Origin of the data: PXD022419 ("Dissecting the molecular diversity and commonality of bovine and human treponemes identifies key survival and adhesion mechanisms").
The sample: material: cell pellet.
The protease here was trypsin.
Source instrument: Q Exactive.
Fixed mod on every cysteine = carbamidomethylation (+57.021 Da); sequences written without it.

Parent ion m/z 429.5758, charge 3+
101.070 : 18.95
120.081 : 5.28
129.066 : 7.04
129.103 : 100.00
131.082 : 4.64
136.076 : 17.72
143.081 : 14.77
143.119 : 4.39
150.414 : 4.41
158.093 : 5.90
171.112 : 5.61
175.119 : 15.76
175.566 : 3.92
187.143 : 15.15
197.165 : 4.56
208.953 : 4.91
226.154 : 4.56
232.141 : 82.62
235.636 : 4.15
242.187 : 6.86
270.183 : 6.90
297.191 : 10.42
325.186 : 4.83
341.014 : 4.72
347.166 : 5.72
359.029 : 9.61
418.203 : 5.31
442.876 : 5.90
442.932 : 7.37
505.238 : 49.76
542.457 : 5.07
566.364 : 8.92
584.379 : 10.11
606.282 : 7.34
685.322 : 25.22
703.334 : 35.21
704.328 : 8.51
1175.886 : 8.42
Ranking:
- AGTIKIPTSADGR 99%
Precursor neutral mass: 1285.706 Da
Order taken from the database: A1-G2, T3-I6
Peak annotations:
101.070	a2
129.066	b2
158.093	y1-NH3
175.119	y1
232.141	y2
242.187	internal IK
325.186	b4-H2O
347.166	y3
418.203	y4
505.238	y5
566.364	b6-H2O
584.379	b6
606.282	y6
685.322	y7-H2O
703.334	y7